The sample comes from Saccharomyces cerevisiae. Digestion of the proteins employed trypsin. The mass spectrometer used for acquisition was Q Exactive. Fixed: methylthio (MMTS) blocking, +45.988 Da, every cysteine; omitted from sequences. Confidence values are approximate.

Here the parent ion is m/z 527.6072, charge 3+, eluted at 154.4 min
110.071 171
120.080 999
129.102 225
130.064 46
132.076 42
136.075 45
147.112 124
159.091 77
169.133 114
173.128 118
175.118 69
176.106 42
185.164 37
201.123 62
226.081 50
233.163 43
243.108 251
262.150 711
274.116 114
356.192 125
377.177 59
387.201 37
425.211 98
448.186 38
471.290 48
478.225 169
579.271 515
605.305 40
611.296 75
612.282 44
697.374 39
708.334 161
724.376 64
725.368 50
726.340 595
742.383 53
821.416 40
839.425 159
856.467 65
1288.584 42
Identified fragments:
immonium F 120.080
y2 262.150
y6 726.340
y5 579.271
b2 243.108
y4 478.225
y6-H2O 708.334
y7 839.425
b3 356.192
int. IS-CO 173.128
int. SW 274.116
b4-H2O 425.211
immonium W 159.091
b5-H2O 611.296
y1 175.118
b6-H2O 724.376
int. IS 201.123
y3 377.177
b6 742.383
b2-NH3 226.081
y7-H2O 821.416
int. ISW 387.201
Plausible peptides:
  NQISWLLFTTDSR (99%)
PTMs: none | Precursor error: +0.2 ppm | Explained intensity: 79% | Bond coverage: 9 of 12 | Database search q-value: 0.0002 | From protein: Replication factor C subunit 2 (RFC2, P40348) | Protein's organism: Saccharomyces cerevisiae | Precursor neutral mass: 1579.800 Da | Order not fixed by the main ion series: N1-Q2, S4-L6